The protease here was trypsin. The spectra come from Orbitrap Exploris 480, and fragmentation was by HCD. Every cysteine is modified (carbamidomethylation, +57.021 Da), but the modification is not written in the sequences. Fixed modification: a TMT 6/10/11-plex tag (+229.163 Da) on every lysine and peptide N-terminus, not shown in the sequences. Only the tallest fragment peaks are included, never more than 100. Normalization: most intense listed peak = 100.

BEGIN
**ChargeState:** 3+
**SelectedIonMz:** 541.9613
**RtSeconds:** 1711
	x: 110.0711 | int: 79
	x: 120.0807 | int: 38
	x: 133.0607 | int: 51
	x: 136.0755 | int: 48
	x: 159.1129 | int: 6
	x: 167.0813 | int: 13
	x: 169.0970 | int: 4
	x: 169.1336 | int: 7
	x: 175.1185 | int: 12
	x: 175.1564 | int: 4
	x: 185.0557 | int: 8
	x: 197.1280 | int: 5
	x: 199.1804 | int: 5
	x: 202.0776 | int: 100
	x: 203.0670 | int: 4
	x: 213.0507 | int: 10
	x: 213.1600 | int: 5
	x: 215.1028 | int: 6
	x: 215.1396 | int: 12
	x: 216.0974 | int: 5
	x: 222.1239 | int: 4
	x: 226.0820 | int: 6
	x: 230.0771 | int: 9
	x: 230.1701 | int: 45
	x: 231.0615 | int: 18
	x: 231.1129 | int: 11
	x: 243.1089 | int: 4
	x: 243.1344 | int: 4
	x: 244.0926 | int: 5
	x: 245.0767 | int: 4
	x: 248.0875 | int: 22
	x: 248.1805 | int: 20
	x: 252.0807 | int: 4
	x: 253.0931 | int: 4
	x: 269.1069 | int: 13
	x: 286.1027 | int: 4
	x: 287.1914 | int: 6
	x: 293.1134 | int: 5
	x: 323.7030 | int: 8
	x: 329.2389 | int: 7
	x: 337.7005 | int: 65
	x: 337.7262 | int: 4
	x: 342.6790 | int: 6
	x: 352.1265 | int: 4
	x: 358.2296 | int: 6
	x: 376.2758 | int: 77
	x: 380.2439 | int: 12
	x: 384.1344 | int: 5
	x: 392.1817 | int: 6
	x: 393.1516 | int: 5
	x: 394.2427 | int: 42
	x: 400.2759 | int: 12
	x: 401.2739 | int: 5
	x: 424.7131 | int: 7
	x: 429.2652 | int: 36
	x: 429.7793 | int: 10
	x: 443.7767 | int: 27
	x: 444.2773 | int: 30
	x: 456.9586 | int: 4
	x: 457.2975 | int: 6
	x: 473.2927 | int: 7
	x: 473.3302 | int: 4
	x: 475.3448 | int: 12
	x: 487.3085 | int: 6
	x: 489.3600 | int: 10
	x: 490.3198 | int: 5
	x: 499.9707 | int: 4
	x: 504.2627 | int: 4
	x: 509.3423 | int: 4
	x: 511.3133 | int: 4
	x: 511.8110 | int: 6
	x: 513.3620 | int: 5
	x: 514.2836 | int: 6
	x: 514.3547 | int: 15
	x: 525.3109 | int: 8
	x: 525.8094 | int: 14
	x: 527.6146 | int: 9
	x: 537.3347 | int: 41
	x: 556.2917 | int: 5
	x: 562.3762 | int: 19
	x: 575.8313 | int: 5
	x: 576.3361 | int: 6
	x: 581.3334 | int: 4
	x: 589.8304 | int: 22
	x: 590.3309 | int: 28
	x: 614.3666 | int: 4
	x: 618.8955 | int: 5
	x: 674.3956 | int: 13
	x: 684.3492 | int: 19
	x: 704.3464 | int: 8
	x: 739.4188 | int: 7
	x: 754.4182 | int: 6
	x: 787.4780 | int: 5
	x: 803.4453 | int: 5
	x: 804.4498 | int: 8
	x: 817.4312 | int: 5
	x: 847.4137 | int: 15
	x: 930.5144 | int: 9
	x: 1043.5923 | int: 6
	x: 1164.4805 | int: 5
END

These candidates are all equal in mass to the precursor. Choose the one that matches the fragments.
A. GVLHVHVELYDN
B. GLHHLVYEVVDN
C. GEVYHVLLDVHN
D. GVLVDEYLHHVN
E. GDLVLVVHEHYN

Option B: GLHHLVYEVVDN. Count of matched b and y ions: 3 for A, 12 for B, 3 for C, 2 for D and 3 for E.

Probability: 0.99
Peak annotations: immonium H (110.0711) | y1 (133.0607) | immonium Y (136.0755) | y2-H2O (230.0771) | cleaved tag (230.1701) | y2-NH3 (231.0615) | y2 (248.0875) | b1 (287.1914) | b4++ (337.7005) | int. VYE (392.1817) | b5++ (394.2427) | b2 (400.2759) | b6++ (443.7767) | b6++ 13C (444.2773) | a3 (509.3423) | b7++ (525.3109) | b3 (537.3347) | b8++ (589.8304) | b8++ 13C (590.3309) | b4 (674.3956) | b5 (787.4780)